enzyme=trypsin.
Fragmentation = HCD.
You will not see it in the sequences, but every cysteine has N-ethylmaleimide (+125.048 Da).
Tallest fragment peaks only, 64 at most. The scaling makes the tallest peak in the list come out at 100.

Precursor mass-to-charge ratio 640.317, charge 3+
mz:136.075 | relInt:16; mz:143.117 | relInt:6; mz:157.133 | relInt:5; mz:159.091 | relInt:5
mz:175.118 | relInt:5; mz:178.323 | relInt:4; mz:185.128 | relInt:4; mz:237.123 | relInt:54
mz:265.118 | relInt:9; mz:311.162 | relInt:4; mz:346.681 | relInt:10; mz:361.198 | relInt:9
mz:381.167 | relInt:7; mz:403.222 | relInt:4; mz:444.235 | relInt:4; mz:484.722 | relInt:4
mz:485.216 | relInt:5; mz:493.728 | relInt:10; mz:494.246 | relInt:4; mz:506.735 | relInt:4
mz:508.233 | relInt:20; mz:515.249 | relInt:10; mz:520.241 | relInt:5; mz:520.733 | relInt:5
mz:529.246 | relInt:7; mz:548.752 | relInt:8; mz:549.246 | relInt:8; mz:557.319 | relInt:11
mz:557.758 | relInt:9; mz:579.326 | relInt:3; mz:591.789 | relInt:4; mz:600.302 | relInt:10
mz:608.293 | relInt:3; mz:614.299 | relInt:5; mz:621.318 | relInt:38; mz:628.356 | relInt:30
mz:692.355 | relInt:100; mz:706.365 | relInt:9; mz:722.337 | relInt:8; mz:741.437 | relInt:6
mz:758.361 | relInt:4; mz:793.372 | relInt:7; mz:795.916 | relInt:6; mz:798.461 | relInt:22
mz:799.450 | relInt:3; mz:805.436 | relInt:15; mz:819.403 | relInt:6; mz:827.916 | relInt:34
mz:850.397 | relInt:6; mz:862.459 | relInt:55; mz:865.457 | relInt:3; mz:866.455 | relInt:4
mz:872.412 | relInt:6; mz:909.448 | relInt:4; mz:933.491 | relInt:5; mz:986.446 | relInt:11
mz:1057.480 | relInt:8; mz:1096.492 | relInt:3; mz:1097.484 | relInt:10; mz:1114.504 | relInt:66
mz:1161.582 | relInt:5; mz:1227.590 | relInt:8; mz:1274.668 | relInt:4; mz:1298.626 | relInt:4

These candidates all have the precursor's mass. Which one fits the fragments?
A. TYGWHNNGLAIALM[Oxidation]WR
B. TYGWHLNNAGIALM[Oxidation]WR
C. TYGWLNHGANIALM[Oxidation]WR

Which one? B, TYGWHLNNAGIALM[Oxidation]WR. Compare the matched b and y ions: 19 for A, 28 for B and 19 for C.

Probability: 0.99
Peak labels: 136.075 -> imm Y, 157.133 -> int. IA-CO, 159.091 -> imm W, 175.118 -> y1, 185.128 -> int. IA, 237.123 -> a2, 265.118 -> b2, 311.162 -> y4 2+, 346.681 -> y5 2+, 361.198 -> y2, 381.167 -> int. GWH, 403.222 -> y6 2+, 444.235 -> y3-CH4SO, 484.722 -> b8-H2O 2+, 485.216 -> b8-NH3 2+, 493.728 -> b8 2+, 508.233 -> y3, 520.241 -> b9-H2O 2+, 520.733 -> b9-NH3 2+, 529.246 -> b9 2+, 548.752 -> b10-H2O 2+, 549.246 -> b10-NH3 2+, 557.319 -> y4-CH4SO, 557.758 -> b10 2+, 614.299 -> b11 2+, 621.318 -> y4, 628.356 -> y5-CH4SO, 692.355 -> y5, 706.365 -> b13 2+, 741.437 -> y6-CH4SO, 758.361 -> b6, 795.916 -> y14-CH4SO 2+, 798.461 -> y7-CH4SO, 805.436 -> y6, 819.403 -> y14-NH3 2+, 827.916 -> y14 2+, 862.459 -> y7, 872.412 -> b7, 909.448 -> y15 2+, 933.491 -> y8, 986.446 -> b8, 1057.480 -> b9, 1096.492 -> b10-H2O, 1097.484 -> b10-NH3, 1114.504 -> b10, 1161.582 -> y10, 1227.590 -> b11, 1274.668 -> y11, 1298.626 -> b12